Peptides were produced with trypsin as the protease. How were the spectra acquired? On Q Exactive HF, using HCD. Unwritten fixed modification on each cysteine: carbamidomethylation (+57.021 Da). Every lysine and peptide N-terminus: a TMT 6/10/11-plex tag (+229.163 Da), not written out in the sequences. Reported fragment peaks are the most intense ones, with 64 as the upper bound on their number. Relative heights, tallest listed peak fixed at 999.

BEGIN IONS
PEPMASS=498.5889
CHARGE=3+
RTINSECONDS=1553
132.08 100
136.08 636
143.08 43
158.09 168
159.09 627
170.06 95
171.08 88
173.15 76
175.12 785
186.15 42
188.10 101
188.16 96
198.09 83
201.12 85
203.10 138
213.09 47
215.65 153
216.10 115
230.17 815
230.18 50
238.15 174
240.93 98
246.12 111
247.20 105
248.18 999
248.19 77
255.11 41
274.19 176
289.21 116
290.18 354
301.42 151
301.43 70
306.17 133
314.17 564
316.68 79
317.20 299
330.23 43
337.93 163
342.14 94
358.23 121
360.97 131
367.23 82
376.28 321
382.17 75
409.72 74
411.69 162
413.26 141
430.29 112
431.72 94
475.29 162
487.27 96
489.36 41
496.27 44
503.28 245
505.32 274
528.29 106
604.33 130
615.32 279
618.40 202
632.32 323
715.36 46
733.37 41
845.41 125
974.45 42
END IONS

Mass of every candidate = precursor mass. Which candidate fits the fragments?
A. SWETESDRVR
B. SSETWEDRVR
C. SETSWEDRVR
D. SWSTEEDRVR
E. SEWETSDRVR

A, peptide SWETESDRVR. b and y ions matched to peaks: 10 for A, 5 for B, 5 for C, 6 for D and 8 for E.

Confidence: 99%
Peak labels:
y1+: 175.12
y2+: 274.19
y3+: 430.29
y3++: 215.65
y5++: 316.68
y7++: 431.72
b1+: 317.20
b2+: 503.28
b3+: 632.32
b4+: 733.37
y1-NH3+: 158.09
y3-NH3+: 413.26
y4-NH3+: 528.29
y5-NH3+: 615.32
y7-NH3+: 845.41
y8-NH3+: 974.45
b4-H2O+: 715.36
a1+: 289.21
a2+: 475.29
a3+: 604.33
Imm-W: 159.09
cleaved tag: 230.17